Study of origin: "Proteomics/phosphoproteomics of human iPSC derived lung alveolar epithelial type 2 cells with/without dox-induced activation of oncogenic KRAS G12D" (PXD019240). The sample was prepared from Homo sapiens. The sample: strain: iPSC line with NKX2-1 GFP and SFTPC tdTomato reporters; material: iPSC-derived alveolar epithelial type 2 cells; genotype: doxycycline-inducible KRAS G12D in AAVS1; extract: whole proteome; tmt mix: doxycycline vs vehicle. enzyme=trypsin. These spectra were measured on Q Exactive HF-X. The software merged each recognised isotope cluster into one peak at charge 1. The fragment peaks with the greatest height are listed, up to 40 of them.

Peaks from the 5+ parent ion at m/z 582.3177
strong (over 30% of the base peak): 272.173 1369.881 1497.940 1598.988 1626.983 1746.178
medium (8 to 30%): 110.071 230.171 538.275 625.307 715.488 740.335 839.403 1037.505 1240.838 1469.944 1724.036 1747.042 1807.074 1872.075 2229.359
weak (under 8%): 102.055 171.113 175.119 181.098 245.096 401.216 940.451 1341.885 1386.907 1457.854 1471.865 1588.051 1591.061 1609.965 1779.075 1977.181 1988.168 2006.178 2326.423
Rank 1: [+229.1629]-K[+229.1629]AGPAK[+229.1629]EQEPM[+15.9949]PTVDSHEPR (confident, 99%)
Monoisotopic mass: 2906.5529 Da
Bonds covered: 15 of 19
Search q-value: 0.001
Protein's organism: Homo sapiens
Neutral mass: 2906.552 Da
Annotation: 1626.983 b9 | 1497.940 b8 | 272.173 y2 | 1598.988 a9 | 1369.881 b7 | 1240.838 b6 | 1724.036 b10 | 1807.074 b11-CH4SO | 625.307 y5 | 740.335 y6 | 1037.505 y9 | 230.171 intact tag | 1469.944 a8 | 715.488 b3 | 110.071 immonium H | 839.403 y7 | 538.275 y4 | 175.119 y1 | 1341.885 a7 | 940.451 y8 | 1609.965 b9-NH3 | 245.096 internal-PM[+15.9949] | 401.216 y3 | 102.055 immonium E